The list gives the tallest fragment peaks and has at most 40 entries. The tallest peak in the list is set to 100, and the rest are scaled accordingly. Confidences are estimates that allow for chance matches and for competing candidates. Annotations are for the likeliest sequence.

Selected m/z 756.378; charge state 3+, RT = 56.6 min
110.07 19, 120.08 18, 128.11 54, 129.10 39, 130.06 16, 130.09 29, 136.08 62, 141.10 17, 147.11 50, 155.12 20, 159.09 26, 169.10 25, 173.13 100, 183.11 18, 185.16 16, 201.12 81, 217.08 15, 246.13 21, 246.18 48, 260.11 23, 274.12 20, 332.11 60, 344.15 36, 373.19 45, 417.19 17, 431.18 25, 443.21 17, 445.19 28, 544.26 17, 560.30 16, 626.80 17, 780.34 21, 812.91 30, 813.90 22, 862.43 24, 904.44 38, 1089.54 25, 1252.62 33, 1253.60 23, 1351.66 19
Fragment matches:
ion	m/z
y1+	147.11
y2+	246.18
y5+	560.30
y8+	904.44
y9+	1089.54
y10+	1252.62
y10++	626.80
y11+	1351.66
y13++	812.91
y14++	862.43
b2+	201.12
b4+	431.18
b5+	544.26
y1-H2O+	129.10
y1-NH3+	130.09
b2-H2O+	183.11
a2+	173.13
internal-TD	217.08
internal-C[Carbamidomethyl]L-CO	246.13
internal-VC[Carbamidomethyl]	260.11
internal-C[Carbamidomethyl]L	274.12
internal-TDD	332.11
internal-DDL	344.15
internal-LVC[Carbamidomethyl]	373.19
internal-TDDL	445.19
imm Y	136.08
Putative peptide: VTDDLVC[Carbamidomethyl]LVYK[Carbamidomethyl]TDQAQDVK
ID confidence: moderate
Measured neutral mass: 2266.112 Da

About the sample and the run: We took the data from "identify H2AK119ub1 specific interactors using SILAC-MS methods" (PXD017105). Sample from Homo sapiens. Sample conditions: strain: HEK293T; material: nuclear extract pull-down; extract: mononucleosome pull-down, in-gel digest; bait: H2AK119ub1 mononucleosome and unmodified H2A mononucleosome mixed. The digest was prepared with trypsin. The spectra come from Q Exactive, and fragmentation was by HCD.